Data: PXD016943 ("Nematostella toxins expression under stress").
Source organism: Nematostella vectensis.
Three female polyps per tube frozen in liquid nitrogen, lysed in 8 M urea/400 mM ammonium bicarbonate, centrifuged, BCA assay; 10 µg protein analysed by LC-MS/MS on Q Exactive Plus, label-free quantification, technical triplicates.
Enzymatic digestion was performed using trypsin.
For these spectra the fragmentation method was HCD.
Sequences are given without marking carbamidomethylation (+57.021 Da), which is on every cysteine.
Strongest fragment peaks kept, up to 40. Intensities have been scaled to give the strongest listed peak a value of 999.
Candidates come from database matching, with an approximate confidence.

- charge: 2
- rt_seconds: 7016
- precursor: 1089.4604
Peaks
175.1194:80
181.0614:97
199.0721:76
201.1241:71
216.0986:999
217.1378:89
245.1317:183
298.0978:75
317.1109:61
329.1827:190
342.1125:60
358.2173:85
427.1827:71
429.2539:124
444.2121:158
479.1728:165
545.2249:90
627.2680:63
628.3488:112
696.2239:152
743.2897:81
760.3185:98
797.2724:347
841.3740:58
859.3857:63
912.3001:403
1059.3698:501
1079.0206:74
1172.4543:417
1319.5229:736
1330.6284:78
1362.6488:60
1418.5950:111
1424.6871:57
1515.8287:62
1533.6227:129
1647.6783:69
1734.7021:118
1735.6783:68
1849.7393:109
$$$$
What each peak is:
* 216.0986 = b(2)
* 1319.5229 = y(10)
* 1059.3698 = y(8)
* 1172.4543 = y(9)
* 912.3001 = y(7)
* 797.2724 = y(6)
* 329.1827 = b(3)
* 479.1728 = y(3)
* 444.2121 = b(4)
* 696.2239 = y(5)
* 1533.6227 = y(12)
* 1734.7021 = y(14)
* 1418.5950 = y(11)
* 1849.7393 = y(15)
* 760.3185 = b(7)
* 743.2897 = b(7)-NH3
* 199.0721 = b(2)-NH3
* 298.0978 = internal CH
* 427.1827 = b(4)-NH3
* 1647.6783 = y(13)
* 859.3857 = b(8)
* 627.2680 = b(6)-H2O
* 317.1109 = internal DSN
* 342.1125 = y(2)
* 841.3740 = b(8)-H2O
Sequence: SQLDSNDVFLFDTGCHCY
Assignment confidence: 99%
Modifications: only the fixed ones
Molecular formula: C93H132N24O33S2
Calculated monoisotopic mass: 2176.8830 Da
Mass error: +10.7 ppm
Explained intensity: 80%
Cleavages seen: 14 of 17
Residues whose order the peaks leave open: S1-Q2, G14-C15, C17-Y18